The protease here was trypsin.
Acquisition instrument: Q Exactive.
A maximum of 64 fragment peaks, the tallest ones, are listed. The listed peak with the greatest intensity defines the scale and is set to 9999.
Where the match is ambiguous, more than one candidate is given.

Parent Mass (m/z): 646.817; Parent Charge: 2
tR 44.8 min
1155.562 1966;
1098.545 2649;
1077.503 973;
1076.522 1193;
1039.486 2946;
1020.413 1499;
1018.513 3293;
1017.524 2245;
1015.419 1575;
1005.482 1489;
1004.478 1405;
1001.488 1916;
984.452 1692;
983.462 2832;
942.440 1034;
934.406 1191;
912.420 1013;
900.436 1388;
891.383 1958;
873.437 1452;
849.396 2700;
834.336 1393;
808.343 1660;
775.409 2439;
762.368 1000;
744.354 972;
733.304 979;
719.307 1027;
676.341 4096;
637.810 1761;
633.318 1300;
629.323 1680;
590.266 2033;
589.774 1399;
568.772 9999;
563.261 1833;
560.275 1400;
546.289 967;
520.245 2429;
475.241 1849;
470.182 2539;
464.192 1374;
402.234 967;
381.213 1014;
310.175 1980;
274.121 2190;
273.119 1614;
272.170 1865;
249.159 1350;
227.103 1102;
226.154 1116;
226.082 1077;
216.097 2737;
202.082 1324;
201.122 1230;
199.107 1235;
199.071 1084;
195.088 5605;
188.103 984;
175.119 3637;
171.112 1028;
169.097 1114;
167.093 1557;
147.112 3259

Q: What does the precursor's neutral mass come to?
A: Neutral mass: 1291.619 Da; formula: (m/z − 1.00728) × 2.

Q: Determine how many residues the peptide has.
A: Its length is 12 residues.

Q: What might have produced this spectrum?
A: HGPTGVDTFAYK, probability 0.99

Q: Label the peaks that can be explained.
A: 147.112 -> y1+ | 310.175 -> y2+ | 381.213 -> y3+ | 629.323 -> y5+ | 744.354 -> y6+ | 900.436 -> y8+ | 1001.488 -> y9+ | 1098.545 -> y10+ | 1155.562 -> y11+ | 195.088 -> b2+ | 912.420 -> b9+ | 983.462 -> b10+ | 984.452 -> y9-NH3+ | 167.093 -> a2+ | 637.810 -> p-H2O++